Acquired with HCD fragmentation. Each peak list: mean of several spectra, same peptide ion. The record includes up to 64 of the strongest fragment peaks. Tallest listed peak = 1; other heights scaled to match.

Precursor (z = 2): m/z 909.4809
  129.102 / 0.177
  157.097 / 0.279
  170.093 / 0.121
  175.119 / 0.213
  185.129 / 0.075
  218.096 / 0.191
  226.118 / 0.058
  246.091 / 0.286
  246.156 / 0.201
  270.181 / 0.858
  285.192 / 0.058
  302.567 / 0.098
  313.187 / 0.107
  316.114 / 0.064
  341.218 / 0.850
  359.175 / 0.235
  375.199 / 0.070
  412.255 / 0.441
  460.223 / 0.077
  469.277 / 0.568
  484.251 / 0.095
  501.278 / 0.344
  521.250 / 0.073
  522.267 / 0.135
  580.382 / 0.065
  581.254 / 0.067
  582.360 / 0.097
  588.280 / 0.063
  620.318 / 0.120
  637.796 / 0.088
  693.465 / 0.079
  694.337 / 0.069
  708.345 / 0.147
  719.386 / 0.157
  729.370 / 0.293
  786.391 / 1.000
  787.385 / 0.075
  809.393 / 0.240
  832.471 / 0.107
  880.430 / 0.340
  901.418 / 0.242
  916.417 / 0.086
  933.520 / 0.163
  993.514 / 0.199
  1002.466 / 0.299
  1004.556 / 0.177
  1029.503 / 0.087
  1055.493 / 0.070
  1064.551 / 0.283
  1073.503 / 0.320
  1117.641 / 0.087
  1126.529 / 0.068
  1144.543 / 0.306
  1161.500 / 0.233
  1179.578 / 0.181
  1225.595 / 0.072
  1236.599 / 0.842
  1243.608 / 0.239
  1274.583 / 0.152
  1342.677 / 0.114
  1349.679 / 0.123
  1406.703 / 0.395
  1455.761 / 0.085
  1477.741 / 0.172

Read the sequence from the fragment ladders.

Since the precursor at m/z 909.4809 has charge 2+, its neutral mass is 1816.947 Da.

y series read C-terminus first; origin at water plus a proton (19.018):
y1 175.119: +156.101 = R
y2 246.156: +71.037 = A
y3 375.199: +129.043 = E
y4 522.267: +147.068 = F
y5 708.345: +186.078 = W
y6 809.393: +101.048 = T
y7 880.430: +71.037 = A
y8 993.514: +113.084 = L/I
y9 1064.551: +71.037 = A
y10 1179.578: +115.027 = D
y11 1236.599: +57.021 = G
y12 1349.679: +113.080 = L/I
y13 1406.703: +57.024 = G
y14 1477.741: +71.038 = A
Subtract the last y ion from the whole peptide (MH+): 340.21 = residues not identified by this step

b ions: N-terminus first, starting mass one proton (1.007):
b 157.097: +156.090 = a gap, perhaps R, or G + V
b 270.181: +113.084 = L/I
b 341.218: +71.037 = A
b 412.255: +71.037 = A
b 469.277: +57.022 = G
b 582.360: +113.083 = L/I

The steps fix (156.090 Da)LAAGLGDALATWFEAR, where a mass stands for residues that they leave open. L is written for L/I.

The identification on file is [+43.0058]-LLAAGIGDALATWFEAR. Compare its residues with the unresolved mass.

- [+43.0058]-L: calculated 156.090, observed 156.090
Peptide mass: 1816.947 Da (calculated).

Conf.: 99%
Interpreted peaks:
ion	m/z
a1	129.102
b1	157.097
y1	175.119
internal LA	185.129
y2	246.156
b2	270.181
internal LAAG	313.187
b3	341.218
internal ATW	359.175
y3	375.199
b4	412.255
b5	469.277
y4	522.267
b6	582.360
y5	708.345
y6	809.393
y7	880.430
y8	993.514
y9	1064.551
y10	1179.578
y11	1236.599
y12	1349.679
y13	1406.703
y14	1477.741